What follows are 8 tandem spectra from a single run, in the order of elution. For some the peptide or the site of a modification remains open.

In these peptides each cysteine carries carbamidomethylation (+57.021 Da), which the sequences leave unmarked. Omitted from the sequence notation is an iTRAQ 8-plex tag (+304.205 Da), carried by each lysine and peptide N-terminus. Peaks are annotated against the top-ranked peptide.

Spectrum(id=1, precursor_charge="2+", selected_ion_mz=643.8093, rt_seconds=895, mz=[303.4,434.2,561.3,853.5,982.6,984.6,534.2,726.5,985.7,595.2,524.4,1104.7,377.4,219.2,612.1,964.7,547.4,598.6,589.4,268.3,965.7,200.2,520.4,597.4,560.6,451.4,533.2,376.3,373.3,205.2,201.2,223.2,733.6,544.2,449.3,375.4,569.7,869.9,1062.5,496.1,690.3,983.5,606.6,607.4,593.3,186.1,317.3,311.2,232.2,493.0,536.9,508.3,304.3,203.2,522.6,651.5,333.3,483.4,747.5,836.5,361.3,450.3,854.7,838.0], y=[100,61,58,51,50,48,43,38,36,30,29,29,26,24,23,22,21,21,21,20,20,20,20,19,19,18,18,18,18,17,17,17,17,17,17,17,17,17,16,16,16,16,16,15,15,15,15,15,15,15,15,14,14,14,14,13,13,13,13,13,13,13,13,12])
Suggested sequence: no confident match

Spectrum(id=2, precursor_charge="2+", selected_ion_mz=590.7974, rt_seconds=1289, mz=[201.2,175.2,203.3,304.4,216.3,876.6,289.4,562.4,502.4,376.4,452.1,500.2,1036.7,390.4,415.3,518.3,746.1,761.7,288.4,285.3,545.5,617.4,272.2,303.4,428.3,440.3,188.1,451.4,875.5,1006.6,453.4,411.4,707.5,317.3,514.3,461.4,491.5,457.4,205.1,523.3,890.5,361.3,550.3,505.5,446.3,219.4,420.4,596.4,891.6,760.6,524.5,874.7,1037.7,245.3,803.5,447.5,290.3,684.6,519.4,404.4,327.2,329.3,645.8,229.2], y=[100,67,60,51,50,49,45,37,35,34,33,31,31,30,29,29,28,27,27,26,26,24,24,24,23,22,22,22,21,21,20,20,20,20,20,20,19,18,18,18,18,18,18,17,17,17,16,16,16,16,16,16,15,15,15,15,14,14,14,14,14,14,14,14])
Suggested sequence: unassigned

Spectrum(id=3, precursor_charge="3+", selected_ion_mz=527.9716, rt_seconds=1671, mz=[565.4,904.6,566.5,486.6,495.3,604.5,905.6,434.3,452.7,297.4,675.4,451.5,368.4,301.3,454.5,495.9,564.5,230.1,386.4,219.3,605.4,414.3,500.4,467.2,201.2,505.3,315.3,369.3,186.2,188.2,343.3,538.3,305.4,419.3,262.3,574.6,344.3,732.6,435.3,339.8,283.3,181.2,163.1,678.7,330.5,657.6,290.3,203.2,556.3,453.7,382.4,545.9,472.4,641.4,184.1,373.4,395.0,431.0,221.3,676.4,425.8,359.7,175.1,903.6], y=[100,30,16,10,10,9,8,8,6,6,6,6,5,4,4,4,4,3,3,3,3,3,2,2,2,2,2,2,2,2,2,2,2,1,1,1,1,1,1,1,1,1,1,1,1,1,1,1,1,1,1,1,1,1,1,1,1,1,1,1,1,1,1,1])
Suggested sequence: no peptide assigned

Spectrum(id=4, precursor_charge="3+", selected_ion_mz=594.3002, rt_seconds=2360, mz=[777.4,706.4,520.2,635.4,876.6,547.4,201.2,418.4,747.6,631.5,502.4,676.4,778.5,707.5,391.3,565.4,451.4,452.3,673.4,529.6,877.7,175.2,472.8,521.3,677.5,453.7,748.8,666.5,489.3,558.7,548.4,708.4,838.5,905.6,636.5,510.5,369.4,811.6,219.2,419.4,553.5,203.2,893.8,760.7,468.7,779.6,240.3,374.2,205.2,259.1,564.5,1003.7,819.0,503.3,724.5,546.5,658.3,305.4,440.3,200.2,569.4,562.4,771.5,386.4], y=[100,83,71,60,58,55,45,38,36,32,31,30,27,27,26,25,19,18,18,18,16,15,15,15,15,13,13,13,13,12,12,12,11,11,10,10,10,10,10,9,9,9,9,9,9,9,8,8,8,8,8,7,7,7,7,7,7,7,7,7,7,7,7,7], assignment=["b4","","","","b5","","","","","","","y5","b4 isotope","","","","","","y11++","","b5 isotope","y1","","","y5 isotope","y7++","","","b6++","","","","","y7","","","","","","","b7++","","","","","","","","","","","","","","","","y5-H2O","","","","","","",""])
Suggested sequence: MDPEVTQQLEMR
How sure: uncertain, 60%
Lower-ranked matches: n/a

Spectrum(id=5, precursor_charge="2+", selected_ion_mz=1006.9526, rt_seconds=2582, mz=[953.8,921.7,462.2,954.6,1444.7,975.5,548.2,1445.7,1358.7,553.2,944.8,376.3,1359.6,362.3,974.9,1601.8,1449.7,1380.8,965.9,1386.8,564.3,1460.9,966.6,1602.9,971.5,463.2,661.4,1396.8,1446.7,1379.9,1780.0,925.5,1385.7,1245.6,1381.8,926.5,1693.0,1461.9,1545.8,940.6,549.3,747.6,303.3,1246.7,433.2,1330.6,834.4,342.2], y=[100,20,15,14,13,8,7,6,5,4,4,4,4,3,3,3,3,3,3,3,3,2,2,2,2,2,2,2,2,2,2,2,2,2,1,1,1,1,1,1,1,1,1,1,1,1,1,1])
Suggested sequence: unknown

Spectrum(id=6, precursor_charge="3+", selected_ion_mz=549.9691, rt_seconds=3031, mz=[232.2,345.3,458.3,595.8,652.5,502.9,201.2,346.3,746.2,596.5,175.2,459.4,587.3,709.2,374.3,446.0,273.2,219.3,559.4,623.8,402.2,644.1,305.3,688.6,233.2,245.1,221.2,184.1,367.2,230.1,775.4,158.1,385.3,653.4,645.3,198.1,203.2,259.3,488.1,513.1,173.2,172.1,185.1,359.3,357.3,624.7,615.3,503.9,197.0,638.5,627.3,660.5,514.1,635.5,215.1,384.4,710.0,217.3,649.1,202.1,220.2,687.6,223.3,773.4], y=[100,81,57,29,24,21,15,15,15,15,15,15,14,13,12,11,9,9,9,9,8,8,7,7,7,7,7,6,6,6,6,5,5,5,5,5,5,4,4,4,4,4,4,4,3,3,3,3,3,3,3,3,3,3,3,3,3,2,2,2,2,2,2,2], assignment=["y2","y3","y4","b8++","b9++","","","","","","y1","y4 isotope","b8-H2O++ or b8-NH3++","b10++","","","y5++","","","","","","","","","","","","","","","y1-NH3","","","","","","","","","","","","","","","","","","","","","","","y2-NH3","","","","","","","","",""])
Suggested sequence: SYSFLNSSLLGR
How sure: uncertain, 50%
Lower-ranked matches: n/a

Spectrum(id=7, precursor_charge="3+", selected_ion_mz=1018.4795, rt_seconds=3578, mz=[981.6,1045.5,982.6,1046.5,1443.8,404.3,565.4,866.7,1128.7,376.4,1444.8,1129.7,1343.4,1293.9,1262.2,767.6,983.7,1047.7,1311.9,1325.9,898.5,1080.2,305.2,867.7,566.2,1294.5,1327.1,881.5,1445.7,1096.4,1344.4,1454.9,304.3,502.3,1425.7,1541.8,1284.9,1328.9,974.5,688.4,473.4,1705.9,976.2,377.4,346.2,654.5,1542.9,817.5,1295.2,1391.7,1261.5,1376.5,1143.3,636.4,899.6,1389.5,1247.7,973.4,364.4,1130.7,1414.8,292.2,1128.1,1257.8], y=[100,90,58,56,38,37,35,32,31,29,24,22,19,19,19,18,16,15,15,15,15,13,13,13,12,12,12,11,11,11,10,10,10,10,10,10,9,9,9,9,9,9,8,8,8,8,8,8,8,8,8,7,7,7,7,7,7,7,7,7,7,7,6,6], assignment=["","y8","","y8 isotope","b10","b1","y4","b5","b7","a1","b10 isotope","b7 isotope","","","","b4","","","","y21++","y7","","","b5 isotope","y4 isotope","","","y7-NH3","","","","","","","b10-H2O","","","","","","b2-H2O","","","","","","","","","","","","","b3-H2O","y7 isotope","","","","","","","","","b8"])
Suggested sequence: VSYLVFDEADRM(+15.99)FDM(+15.99)GFEYQVR
How sure: secure, 99%
Lower-ranked matches: n/a
Calculated mass: 3052.4253 Da
Order not shown by the fragments: S2-L4, F6-D7, A9-D10, R11-D14, G16-E18, Y19-R22

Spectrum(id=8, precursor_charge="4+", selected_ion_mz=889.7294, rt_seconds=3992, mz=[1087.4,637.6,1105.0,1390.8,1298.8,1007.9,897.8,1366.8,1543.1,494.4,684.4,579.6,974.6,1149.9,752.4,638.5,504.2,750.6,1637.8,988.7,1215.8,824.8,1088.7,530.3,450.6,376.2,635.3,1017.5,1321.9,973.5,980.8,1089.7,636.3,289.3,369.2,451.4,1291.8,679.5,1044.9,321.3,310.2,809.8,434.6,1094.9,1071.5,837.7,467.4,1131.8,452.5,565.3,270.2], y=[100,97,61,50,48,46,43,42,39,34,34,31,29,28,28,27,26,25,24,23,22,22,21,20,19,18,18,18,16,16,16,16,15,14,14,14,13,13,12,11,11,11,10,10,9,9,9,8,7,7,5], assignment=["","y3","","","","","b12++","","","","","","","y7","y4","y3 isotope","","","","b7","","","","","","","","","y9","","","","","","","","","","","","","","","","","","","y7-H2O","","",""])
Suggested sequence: GLDLVADISSKSYNYATYYADSVK
How sure: probable, 90%
Lower-ranked matches: n/a
Calculated mass: 3554.8913 Da
Order not shown by the fragments: G1-D7, I8-S12, Y13-Y15, A16-T17, Y18-A20, S22-K24

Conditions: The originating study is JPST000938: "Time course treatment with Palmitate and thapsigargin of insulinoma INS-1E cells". The sample was obtained from Rattus rattus. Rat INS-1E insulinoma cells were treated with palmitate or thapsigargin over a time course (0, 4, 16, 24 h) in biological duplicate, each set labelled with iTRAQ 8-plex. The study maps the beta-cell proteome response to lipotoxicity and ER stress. The protease used was trypsin. Note that the data were acquired on LTQ Orbitrap Velos with CID fragmentation. MS2 resolution: low (0.5 m/z tolerance).